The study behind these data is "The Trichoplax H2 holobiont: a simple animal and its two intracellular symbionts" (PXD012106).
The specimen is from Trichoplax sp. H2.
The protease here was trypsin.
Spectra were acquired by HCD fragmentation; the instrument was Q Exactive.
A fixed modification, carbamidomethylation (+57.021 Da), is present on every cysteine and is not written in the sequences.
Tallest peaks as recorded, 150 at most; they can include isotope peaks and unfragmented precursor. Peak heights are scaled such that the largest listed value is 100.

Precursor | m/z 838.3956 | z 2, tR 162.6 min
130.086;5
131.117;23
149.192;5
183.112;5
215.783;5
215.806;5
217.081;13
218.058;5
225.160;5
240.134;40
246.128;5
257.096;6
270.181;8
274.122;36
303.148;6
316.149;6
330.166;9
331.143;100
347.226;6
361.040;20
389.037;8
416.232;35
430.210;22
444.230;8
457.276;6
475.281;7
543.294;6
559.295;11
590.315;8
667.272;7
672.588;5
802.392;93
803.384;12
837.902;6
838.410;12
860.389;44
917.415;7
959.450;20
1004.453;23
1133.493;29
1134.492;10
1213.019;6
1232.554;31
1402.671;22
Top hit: LCGLVESDPDDQSLK, very strong
Modified residues: only the fixed ones | Chemical formula: C69H114N18O28S | Error: -0.3 ppm | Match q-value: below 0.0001 | Source protein: FERM domain-containing protein (TRIADDRAFT_19795, B3RHY4) | Residues: 1825-1839 | Order not shown by the fragments: L1-C2, P9-D10, S13-K15
Annotation:
* 331.143 = b(3)
* 802.392 = y(7)
* 274.122 = b(2)
* 416.232 = a(4)
* 1232.554 = y(11)
* 1133.493 = y(10)
* 1004.453 = y(9)
* 430.210 = internal CGLV
* 1402.671 = y(13)
* 217.081 = internal ES
* 1134.492 = y(10) iso1
* 444.230 = b(4)
* 270.181 = internal GLV
* 590.315 = y(5)
* 475.281 = y(4)
* 917.415 = y(8)
* 457.276 = y(4)-H2O
* 303.148 = a(3)
* 543.294 = b(5)
* 316.149 = internal VES
* 347.226 = y(3)
* 218.058 = internal CG
* 246.128 = a(2)
* 130.086 = y(1)-NH3